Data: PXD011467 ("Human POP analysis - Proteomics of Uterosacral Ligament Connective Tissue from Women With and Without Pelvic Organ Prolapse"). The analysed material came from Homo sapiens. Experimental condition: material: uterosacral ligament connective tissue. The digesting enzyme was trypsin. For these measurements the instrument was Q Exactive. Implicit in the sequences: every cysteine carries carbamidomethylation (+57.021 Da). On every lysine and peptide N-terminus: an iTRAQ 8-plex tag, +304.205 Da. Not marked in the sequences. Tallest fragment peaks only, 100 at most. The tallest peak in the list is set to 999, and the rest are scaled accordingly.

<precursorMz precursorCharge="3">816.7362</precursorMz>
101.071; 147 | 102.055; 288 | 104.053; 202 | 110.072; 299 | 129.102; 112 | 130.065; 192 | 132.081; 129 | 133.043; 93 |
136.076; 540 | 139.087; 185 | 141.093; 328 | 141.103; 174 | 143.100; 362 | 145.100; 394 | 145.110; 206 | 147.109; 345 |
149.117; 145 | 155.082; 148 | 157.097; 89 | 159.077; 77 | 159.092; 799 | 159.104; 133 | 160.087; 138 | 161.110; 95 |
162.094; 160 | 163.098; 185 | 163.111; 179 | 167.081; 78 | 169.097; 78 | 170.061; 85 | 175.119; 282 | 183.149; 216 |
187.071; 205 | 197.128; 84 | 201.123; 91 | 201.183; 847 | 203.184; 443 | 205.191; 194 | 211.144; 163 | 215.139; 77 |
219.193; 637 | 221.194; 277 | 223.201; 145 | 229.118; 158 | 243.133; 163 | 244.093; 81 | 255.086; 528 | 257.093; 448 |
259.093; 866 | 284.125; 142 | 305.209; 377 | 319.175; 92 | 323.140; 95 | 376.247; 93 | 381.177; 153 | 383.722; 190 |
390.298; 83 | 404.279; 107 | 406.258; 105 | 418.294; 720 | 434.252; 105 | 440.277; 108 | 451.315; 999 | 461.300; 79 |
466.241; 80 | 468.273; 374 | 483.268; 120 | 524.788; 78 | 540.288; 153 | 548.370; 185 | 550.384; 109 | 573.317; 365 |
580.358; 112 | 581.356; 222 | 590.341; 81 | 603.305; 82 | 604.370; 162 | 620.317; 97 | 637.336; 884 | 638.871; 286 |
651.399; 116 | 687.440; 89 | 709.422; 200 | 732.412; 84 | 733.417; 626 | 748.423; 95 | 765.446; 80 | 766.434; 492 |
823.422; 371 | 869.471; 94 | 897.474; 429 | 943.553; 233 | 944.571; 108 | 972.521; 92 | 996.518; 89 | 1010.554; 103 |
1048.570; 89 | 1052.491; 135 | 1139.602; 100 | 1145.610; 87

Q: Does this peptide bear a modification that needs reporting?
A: No, none to report.

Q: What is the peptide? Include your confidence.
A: YLQGMLEAGEGGDWPGPGGPR
Estimated confidence: 0.99

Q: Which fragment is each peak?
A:
immonium Q	101.071
immonium E	102.055
immonium M	104.053
immonium Y	136.076
immonium W	159.092
y1+	175.119
int(GEG)	244.093
cleaved tag	305.209
y7++	319.175
a1+	440.277
y5-NH3+	466.241
b1+	468.273
y5+	483.268
y6+	540.288
b2+	581.356
y7-NH3+	620.317
y7+	637.336
b3+	709.422
b4-H2O+	748.423
b4+	766.434
y8+	823.422
b5+	897.474
b6+	1010.554
y11+	1052.491
b7+	1139.602